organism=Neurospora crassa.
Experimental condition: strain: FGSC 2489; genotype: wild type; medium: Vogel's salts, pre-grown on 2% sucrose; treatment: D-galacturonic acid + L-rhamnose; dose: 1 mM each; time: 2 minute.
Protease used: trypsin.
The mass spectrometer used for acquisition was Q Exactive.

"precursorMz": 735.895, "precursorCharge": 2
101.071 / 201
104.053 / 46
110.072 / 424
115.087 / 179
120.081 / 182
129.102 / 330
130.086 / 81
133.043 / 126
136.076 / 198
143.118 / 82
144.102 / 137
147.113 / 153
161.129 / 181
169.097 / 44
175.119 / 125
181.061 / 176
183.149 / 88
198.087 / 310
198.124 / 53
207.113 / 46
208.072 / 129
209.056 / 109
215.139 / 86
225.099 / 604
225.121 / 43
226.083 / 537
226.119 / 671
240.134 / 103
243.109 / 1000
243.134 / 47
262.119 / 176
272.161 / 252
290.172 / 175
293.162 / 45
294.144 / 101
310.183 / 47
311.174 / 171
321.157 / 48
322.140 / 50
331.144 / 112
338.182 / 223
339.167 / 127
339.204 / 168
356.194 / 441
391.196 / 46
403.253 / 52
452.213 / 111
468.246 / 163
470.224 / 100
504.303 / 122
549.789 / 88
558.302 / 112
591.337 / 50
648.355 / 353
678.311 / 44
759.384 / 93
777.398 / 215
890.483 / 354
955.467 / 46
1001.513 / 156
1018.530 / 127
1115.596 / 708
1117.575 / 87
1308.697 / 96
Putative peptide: QNLPQLEGSTIE[Methyl]K (probable, 90%)
PTMs: methylation on E12; Molecular formula: C63H107N17O23; Matched intensity: 66%; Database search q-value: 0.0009; Organism: Neurospora crassa; Stretches of unproven order: Q1-N2
Explained peaks: b2 (243.109), y10 (1115.596), int(PQ) (226.119), b2-18 (225.099), b2-17 (226.083), b3 (356.194), y8 (890.483), y6 (648.355), y1-18 (129.102), y2-18 (272.161), b3-18 (338.182), y7 (777.398), a1 (101.071), y2 (290.172), int(LPQ) (339.204), int(PQLE) (468.246), y9-17 (1001.513), y1 (147.113), b3-17 (339.167), y9 (1018.530), y4 (504.303), y10^2 (558.302), y7-18 (759.384), y10-17^2 (549.789), int(TI) (215.139), y1-17 (130.086), int(PQ-28) (198.124), y3 (403.253), y5 (591.337), int(LE) (243.134)